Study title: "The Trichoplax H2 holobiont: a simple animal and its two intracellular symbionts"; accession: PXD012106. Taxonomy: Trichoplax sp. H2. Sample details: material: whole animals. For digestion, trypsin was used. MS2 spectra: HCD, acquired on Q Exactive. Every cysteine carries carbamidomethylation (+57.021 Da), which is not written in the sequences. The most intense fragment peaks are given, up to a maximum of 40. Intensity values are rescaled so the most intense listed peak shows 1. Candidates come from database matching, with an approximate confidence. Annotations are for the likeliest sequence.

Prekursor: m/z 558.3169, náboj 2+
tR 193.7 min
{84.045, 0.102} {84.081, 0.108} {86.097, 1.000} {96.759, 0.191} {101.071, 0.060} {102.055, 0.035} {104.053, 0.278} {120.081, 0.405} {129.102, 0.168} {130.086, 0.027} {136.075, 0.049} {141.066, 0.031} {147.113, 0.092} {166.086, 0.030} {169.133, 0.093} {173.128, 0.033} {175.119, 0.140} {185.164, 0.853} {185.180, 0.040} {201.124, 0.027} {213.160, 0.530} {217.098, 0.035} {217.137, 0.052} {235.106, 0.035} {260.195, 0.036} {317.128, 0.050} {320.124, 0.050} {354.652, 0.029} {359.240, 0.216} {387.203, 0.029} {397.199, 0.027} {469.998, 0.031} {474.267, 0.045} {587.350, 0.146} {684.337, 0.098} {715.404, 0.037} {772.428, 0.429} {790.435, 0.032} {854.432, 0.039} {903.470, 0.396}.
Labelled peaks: 175.119 y1; 359.240 y3; 474.267 y4; 587.350 y5; 715.404 y6; 772.428 y7; 903.470 y8; 213.160 b2; 185.164 a2; 317.128 int MGQ; 84.045 immonium Q-NH3; 86.097 immonium L/I; 101.071 immonium Q; 104.053 immonium M
Candidate peptides:
* VLMGQIDLAR | secure
Mods: none
Chemical formula: C48H86N14O14S
Mass error: +2.1 ppm
Explained intensity: 70%
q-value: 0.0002
From protein: Xaa-Pro aminopeptidase 1 (TRIADDRAFT_64367, B3SBN7)
Neutral mass: 1114.619 Da
Residues whose order the peaks leave open: V1-L2, L8-A9